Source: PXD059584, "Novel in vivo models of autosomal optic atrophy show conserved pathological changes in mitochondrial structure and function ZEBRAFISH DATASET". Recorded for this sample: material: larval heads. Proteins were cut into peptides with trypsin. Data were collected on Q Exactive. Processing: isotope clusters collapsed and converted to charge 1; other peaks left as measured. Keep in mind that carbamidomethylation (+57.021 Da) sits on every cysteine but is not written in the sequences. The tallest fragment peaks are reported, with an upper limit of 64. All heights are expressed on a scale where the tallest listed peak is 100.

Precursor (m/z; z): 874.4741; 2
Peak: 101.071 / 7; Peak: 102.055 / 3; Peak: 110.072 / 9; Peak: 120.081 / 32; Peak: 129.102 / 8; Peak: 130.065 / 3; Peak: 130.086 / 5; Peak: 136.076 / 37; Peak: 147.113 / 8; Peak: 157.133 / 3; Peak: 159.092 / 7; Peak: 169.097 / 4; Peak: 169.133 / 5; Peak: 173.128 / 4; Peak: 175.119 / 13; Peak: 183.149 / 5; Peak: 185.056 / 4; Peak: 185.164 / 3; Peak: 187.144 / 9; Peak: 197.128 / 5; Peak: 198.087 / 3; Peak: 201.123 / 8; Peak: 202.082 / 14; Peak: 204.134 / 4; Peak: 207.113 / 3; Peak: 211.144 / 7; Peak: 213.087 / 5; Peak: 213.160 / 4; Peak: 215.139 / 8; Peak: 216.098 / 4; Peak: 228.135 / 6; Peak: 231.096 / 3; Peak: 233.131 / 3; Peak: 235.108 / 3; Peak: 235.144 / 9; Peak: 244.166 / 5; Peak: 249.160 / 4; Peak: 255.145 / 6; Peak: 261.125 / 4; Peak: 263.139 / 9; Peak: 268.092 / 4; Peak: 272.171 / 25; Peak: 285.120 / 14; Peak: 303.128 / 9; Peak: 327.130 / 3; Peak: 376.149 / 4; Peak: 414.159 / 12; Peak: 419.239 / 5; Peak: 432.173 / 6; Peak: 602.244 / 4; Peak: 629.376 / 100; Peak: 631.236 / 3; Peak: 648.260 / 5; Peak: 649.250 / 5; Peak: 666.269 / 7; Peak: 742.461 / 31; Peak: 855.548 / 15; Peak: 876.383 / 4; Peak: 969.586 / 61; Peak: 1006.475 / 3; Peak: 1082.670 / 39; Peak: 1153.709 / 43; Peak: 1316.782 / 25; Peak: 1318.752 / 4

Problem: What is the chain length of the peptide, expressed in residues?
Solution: 15 residues long.

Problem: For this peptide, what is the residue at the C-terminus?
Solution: Arginine (R).

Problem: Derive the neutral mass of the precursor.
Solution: A neutral mass of 1746.934 Da follows from (m/z − 1.00728) × 2.

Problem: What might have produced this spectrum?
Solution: SNTEYAINLLPLFPR
Probability correct: 99%
Alternative assignments: none

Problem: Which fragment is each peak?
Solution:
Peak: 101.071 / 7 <?>; Peak: 102.055 / 3 <E immonium>; Peak: 110.072 / 9 <?>; Peak: 120.081 / 32 <F immonium>; Peak: 129.102 / 8 <?>; Peak: 130.065 / 3 <?>; Peak: 130.086 / 5 <?>; Peak: 136.076 / 37 <Y immonium>; Peak: 147.113 / 8 <?>; Peak: 157.133 / 3 <?>; Peak: 159.092 / 7 <?>; Peak: 169.097 / 4 <?>; Peak: 169.133 / 5 <?>; Peak: 173.128 / 4 <?>; Peak: 175.119 / 13 <y1>; Peak: 183.149 / 5 <internal LP-CO>; Peak: 185.056 / 4 <b2-NH3>; Peak: 185.164 / 3 <?>; Peak: 187.144 / 9 <?>; Peak: 197.128 / 5 <?>; Peak: 198.087 / 3 <internal NT-H2O>; Peak: 201.123 / 8 <?>; Peak: 202.082 / 14 <b2>; Peak: 204.134 / 4 <?>; Peak: 207.113 / 3 <internal YA-CO>; Peak: 211.144 / 7 <internal LP>; Peak: 213.087 / 5 <internal TE-H2O>; Peak: 213.160 / 4 <?>; Peak: 215.139 / 8 <?>; Peak: 216.098 / 4 <internal NT>; Peak: 228.135 / 6 <internal IN>; Peak: 231.096 / 3 <internal TE>; Peak: 233.131 / 3 <?>; Peak: 235.108 / 3 <internal YA>; Peak: 235.144 / 9 <?>; Peak: 244.166 / 5 <?>; Peak: 249.160 / 4 <?>; Peak: 255.145 / 6 <y2-NH3>; Peak: 261.125 / 4 <?>; Peak: 263.139 / 9 <?>; Peak: 268.092 / 4 <?>; Peak: 272.171 / 25 <y2>; Peak: 285.120 / 14 <b3-H2O>; Peak: 303.128 / 9 <b3>; Peak: 327.130 / 3 <?>; Peak: 376.149 / 4 <?>; Peak: 414.159 / 12 <b4-H2O>; Peak: 419.239 / 5 <y3>; Peak: 432.173 / 6 <b4>; Peak: 602.244 / 4 <?>; Peak: 629.376 / 100 <y5>; Peak: 631.236 / 3 <?>; Peak: 648.260 / 5 <b6-H2O>; Peak: 649.250 / 5 <b6-NH3>; Peak: 666.269 / 7 <b6>; Peak: 742.461 / 31 <y6>; Peak: 855.548 / 15 <y7>; Peak: 876.383 / 4 <?>; Peak: 969.586 / 61 <y8>; Peak: 1006.475 / 3 <b9>; Peak: 1082.670 / 39 <y9>; Peak: 1153.709 / 43 <y10>; Peak: 1316.782 / 25 <y11>; Peak: 1318.752 / 4 <?>

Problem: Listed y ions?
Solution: y1, y2, y3, y5, y6, y7, y8, y9, y10 and y11.

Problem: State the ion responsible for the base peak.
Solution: Identity of m/z 629.376: y5 - the last 5 residues (PLFPR), charge 1+.

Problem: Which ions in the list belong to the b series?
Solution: b2, b3, b4, b6 and b9.

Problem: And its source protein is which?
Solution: Collagen alpha-1(VII) chain isoform X1 (col7a1, A0AC58JVF0), residues 383 to 397.